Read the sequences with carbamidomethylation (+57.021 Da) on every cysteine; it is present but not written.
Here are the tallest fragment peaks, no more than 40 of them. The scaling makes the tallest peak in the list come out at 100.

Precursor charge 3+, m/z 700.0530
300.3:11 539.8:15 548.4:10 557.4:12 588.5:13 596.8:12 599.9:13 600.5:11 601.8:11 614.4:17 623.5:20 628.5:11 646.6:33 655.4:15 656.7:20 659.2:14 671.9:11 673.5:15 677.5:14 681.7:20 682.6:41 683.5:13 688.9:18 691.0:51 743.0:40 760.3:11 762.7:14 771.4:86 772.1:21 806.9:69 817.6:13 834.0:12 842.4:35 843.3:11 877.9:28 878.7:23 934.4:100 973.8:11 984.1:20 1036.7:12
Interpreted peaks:
600.5  y10++
743.0  y13++
771.4  y14++
806.9  y15++
842.4  y16++
877.9  y17++
623.5  y18+++
984.1  y19++
557.4  b6
614.4  b7
1036.7  b11
646.6  b13++
760.3  b15++
817.6  b16++
973.8  b19++
934.4  y8 or y18++
Interpretation: MVLAAAGGVEHQQLLDLAQK(+6)
Probability: 99%
Modifications: a heavy SILAC label on K20
Formula: C85[13C]6H154N26O28S
Explained intensity: 56%
Bond coverage: 13 of 19
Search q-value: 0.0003
Species: Mus musculus
Residues whose order the peaks leave open: G8-E10, L17-Q19

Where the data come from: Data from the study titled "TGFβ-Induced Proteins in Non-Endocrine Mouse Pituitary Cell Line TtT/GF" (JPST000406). Sample organism: Mus musculus. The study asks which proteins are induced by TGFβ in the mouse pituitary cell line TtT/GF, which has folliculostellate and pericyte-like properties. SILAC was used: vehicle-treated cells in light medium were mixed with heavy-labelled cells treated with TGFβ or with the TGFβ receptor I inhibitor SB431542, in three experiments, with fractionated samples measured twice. For digestion, trypsin was used. The mass spectrometer was LTQ Orbitrap. The fragment scans are low resolution (about ±0.5 m/z).